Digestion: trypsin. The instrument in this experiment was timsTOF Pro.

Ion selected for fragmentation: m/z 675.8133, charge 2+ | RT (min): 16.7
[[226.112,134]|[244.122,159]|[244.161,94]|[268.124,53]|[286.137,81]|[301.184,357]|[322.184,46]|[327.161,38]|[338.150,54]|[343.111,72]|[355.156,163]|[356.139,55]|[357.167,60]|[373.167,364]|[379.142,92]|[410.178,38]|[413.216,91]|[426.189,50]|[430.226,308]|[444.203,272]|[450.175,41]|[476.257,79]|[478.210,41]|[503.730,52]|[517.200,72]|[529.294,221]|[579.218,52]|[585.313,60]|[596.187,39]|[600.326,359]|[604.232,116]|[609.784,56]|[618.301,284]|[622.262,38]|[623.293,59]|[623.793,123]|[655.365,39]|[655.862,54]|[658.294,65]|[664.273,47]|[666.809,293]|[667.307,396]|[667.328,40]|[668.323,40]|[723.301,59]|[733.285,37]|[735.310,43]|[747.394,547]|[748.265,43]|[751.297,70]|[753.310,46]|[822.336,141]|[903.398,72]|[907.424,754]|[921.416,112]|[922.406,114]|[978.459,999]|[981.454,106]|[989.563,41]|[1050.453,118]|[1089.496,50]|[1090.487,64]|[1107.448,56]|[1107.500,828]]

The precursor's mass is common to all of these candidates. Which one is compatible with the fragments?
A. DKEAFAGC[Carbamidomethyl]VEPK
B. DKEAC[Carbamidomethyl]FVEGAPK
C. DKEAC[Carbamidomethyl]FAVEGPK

C, i.e. DKEAC[Carbamidomethyl]FAVEGPK. Matched b and y ions: 7 for A, 11 for B and 15 for C.

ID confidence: very high, 99%
Ion assignments: y2 = 244.161, y3 = 301.184, y4 = 430.226, y5 = 529.294, y6 = 600.326, y7 = 747.394, y8 = 907.424, y9 = 978.459, y10 = 1107.500, y11^2+ = 618.301, b3 = 373.167, b4 = 444.203, b5 = 604.232, b6 = 751.297, b7 = 822.336, y10-H2O = 1089.496, y11-NH3^2+ = 609.784, b3-H2O = 355.156, b3-NH3 = 356.139, b4-H2O = 426.189, b6-H2O = 733.285, b8-H2O = 903.398, a6 = 723.301, p-H2O^2+ = 666.809, p-NH3^2+ = 667.307, internal-VEG-H2O = 268.124, internal-VEG = 286.137, internal-AC[Carbamidomethyl]F = 379.142, internal-AC[Carbamidomethyl]FA = 450.175